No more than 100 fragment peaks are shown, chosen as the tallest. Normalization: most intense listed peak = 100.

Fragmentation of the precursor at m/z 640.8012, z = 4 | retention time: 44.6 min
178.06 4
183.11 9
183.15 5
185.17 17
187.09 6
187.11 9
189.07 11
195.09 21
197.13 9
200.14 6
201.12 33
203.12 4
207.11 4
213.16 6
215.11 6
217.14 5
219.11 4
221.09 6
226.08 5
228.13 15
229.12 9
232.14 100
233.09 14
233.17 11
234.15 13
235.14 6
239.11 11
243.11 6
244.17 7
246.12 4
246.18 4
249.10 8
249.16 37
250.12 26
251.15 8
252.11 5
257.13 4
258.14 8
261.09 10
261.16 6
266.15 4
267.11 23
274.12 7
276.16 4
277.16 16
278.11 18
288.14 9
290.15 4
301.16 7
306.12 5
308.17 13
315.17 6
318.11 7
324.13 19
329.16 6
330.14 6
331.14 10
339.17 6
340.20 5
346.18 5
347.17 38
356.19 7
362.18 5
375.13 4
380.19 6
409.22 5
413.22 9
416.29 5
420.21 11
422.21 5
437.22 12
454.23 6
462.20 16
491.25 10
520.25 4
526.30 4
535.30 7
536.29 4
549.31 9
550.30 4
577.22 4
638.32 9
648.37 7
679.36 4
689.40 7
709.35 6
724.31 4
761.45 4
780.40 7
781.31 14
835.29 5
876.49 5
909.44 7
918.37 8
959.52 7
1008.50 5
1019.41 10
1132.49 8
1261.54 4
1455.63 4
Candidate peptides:
1. SLNYGGIGMVIGHEITHGFDDN[Deamidated]GR, firm, 99%
Monoisotopic mass: 2559.1812 Da
Error: -2.2 ppm
Protein's organism: Homo sapiens
Observed mass: 2559.176 Da
Residues whose order the peaks leave open: S1-L2, Y4-I11, G12-H13, G18-F19, G23-R24
Interpreted peaks: 183.11 = b2-H2O, 201.12 = b2, 215.11 = y2-NH3, 228.13 = GGI internal, 232.14 = y2, 278.11 = YGG internal, 306.12 = GHE-H2O internal, 308.17 = IGH internal, 315.17 = b3, 324.13 = GHE internal, 329.16 = y3-H2O, 330.14 = y3-NH3, 347.17 = y3, 362.18 = HEI-H2O internal, 380.19 = HEI internal, 437.22 = IGHE internal, 462.20 = y4, 577.22 = y5, 781.31 = y7, 918.37 = y8, 1019.41 = y9, 1132.49 = y10, 1261.54 = y11, 1455.63 = y13

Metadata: Organism: Homo sapiens. Conditions of this sample: material: urinary exosomes. Fragmentation: HCD.